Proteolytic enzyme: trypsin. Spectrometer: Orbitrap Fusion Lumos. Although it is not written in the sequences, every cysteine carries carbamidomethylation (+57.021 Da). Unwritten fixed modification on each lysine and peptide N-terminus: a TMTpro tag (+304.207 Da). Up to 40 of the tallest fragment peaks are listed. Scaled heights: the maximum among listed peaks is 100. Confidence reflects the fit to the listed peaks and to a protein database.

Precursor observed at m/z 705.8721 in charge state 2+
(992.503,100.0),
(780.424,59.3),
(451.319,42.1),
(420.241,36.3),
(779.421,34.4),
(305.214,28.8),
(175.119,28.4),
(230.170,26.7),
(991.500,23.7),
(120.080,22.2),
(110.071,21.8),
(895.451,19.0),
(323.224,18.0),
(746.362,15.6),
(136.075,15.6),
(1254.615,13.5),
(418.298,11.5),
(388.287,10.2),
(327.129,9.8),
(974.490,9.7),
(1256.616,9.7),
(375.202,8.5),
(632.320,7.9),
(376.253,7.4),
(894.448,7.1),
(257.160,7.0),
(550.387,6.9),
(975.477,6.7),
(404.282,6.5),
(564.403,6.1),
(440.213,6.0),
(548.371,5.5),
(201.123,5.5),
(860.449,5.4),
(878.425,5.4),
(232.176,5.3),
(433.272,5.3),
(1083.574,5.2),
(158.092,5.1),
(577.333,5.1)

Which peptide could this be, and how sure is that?
DPN[Deamidated]NLFMVR
Probability: 0.98

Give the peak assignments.
y_1+ = 175.119 | y_6+ = 779.421 | y_7+ = 894.448 | y_8+ = 991.500 | b_1+ = 420.241 | b_3+ = 632.320 | b_4+ = 746.362 | y_1-NH3+ = 158.092 | y_2-NH3+ = 257.160 | PN[Deamidated]N internal = 327.129 | NLF internal = 375.202 | PN[Deamidated]NL internal = 440.213 | immonium F = 120.080 | tag ion = 305.214

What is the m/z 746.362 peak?
m/z 746.362 corresponds to b_4+, i.e. the first 4 residues (DPNN), charge 1+.

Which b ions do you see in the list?
b1, b3 and b4.

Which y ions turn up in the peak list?
y1, y6, y7 and y8.

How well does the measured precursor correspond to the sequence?
Calculated m/z 705.8722 implies an error of -0.1 ppm.